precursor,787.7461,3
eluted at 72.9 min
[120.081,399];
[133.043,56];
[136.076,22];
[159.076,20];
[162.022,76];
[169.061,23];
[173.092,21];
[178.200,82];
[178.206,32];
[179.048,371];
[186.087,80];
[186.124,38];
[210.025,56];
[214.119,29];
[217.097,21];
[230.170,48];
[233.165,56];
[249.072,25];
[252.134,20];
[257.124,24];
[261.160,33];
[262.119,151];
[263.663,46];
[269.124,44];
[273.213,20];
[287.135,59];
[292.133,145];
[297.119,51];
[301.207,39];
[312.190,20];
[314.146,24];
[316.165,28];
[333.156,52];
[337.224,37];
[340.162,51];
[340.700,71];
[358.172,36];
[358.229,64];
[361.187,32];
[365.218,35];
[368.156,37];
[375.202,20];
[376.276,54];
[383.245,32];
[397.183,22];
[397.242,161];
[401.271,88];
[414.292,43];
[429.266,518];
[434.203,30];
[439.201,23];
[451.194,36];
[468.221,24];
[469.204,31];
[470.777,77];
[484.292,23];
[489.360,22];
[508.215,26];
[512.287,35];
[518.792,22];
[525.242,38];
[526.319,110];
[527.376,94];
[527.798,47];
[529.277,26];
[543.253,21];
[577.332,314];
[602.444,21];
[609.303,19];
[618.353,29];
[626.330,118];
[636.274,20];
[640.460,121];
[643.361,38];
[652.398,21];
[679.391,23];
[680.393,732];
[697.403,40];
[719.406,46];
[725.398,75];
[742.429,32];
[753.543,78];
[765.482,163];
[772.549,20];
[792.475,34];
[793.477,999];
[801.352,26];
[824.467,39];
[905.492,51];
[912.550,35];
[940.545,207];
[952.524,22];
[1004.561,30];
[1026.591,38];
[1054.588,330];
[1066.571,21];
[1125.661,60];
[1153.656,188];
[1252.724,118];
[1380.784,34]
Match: [+229.1629]-AGAPPGLFNVVQGGAATGQFLC[+57.0215]
Match probability: 0.99
Runners-up: none found
Chemical formula: C103[13C]4H166N27[15N]O30S
Precursor mass error: +0.6 ppm
Intensity explained: 69%
Cleavages seen: 14 of 21
Peptide ends: one end was not made by the enzyme
Stretches of unproven order: P5-G6, G13-Q19
Explained peaks: immonium F 120.081 | immonium C(cam) 133.043 | internal TG 159.076 | internal AT 173.092 | y1 179.048 | internal QG 186.087 | internal NV-28 186.124 | internal NV 214.119 | intact tag 230.170 | internal LF-28 233.165 | internal PPG 252.134 | internal GGAA 257.124 | internal LF 261.160 | internal FN 262.119 | internal TGQ-18 269.124 | a1 273.213 | internal TGQ 287.135 | y2 292.133 | b1 301.207 | internal QGGA 314.146 | internal GQF 333.156 | internal ATGQ 358.172 | b2 358.229 | internal FNV 361.187 | internal PPGL 365.218 | internal LFN 375.202 | a3 401.271 | b3 429.266 | internal TGQF 434.203 | y3 439.201 | internal PPGLF 512.287 | b4 526.319 | internal PGLFN 529.277 | internal PPGLFN 626.330 | a6 652.398 | b6 680.393 | a7 765.482 | b7 793.477 | a8 912.550 | b8 940.545 | a9 1026.591 | b9 1054.588 | a10 1125.661 | b10 1153.656 | b11 1252.724 | b12 1380.784

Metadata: Species: Mus musculus. Recorded for this sample: run type: fraction series; material: liver; genotype: Hlcs floxed; time: 24 h fasted; tmt mix: eGFP-injected control and iCre-injected Hlcs liver knockout; fraction: 9. enzyme=trypsin. The fragmentation method was HCD, and the measurements were made on Orbitrap Fusion Lumos.